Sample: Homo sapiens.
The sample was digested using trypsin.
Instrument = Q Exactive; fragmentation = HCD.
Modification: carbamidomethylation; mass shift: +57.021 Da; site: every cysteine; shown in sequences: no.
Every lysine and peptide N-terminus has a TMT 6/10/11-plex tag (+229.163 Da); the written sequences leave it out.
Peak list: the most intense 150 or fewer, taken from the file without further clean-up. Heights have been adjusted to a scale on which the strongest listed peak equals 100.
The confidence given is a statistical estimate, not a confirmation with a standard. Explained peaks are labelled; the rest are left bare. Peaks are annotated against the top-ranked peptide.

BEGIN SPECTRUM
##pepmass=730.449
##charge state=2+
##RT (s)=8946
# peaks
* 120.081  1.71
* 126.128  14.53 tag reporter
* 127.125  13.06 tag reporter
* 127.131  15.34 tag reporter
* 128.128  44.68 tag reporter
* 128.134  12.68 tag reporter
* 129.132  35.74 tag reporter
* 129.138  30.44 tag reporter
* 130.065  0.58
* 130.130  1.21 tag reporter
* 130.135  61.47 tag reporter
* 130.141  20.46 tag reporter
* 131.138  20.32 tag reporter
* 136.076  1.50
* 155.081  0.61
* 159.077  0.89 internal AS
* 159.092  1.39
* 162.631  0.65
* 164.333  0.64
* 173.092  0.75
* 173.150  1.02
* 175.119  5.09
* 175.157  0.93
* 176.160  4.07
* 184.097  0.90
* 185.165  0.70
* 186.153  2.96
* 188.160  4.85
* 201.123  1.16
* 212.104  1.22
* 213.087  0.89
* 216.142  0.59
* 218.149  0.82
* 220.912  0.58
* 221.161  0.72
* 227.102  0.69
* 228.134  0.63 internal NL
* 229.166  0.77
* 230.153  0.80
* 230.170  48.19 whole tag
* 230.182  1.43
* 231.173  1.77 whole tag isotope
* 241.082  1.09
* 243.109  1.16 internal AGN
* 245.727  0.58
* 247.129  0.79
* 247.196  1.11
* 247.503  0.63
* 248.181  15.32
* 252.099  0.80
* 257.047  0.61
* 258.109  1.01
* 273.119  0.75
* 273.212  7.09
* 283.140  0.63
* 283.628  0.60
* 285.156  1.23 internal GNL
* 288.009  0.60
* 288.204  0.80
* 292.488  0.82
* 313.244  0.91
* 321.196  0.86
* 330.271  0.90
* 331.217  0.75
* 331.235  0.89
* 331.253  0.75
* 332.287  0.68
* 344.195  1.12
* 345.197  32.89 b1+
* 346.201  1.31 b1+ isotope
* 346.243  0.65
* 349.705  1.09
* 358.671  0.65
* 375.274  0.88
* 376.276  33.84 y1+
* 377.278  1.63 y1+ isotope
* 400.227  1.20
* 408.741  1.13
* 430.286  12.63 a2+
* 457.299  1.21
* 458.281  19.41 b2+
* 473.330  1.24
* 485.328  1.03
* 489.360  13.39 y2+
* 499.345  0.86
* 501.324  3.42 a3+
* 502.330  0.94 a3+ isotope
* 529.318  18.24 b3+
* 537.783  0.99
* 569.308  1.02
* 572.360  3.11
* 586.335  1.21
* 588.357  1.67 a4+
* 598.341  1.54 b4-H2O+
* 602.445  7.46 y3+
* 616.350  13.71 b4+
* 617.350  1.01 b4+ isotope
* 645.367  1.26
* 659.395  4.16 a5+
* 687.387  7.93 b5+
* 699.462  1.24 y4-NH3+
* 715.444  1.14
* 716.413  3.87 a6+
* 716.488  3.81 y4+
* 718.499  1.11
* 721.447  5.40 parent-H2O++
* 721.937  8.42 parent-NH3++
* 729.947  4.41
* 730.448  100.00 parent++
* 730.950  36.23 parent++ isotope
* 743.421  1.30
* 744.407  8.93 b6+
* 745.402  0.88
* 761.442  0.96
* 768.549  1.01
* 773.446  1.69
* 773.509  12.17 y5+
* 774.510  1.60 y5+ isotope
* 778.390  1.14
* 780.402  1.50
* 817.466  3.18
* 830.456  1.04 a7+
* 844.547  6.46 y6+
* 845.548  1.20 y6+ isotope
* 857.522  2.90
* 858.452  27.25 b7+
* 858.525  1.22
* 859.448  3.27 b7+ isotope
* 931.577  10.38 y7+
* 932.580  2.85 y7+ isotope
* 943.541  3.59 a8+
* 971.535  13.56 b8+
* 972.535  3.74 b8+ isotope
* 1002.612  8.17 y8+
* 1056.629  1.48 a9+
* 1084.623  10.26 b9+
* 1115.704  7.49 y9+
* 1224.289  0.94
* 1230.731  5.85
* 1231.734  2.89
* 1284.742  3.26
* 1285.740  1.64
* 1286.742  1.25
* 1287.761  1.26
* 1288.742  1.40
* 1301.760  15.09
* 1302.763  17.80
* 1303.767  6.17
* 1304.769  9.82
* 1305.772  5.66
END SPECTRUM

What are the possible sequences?
DLASAGNLLK
Probability: 99%

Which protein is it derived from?
Spectrin alpha chain, erythrocytic 1 (SPTA1, P02549), residues 1638 to 1647.

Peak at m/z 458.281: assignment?
m/z 458.281: b2+, the first 2 residues (DL), charge 1+.